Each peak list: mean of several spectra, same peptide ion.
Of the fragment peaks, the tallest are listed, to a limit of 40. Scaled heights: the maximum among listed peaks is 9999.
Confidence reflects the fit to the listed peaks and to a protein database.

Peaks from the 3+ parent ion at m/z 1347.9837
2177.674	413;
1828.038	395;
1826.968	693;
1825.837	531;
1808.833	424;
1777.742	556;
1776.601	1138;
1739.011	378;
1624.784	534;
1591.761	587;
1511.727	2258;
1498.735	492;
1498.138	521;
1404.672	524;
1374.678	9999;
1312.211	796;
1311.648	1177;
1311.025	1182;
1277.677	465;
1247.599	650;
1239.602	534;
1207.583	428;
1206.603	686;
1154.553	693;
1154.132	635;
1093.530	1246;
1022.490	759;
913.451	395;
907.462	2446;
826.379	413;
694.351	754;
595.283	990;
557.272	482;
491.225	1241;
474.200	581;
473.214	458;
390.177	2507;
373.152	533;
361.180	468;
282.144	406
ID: NQFTPTTAWSTSVGSGIGNFYSNLHPALADNVVYAADR
Certainty: good
Elemental formula: C180H265N49O58
Backbone bonds with an ion: 13 of 37
Source protein: Outer membrane protein assembly factor BamB (bamB, P77774)
Residues: 40-77
Protein's organism: Escherichia coli
Residues the ladder does not order: N1-F3, P5-Y21, S22-L24, N31-V32, Y34-A35, A36-R38
Annotated peaks:
361.180 → y3
373.152 → b3-NH3
390.177 → b3
473.214 → b4-H2O
474.200 → b4-NH3
491.225 → b4
557.272 → PTTAW internal
595.283 → y5
694.351 → y6
907.462 → y8
913.451 → y17^2
1022.490 → y9
1093.530 → y10
1206.603 → y11
1277.677 → y12
1374.678 → y13
1404.672 → b13-NH3
1511.727 → y14

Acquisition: The sample was taken from Escherichia coli. Fragment ions were generated by HCD.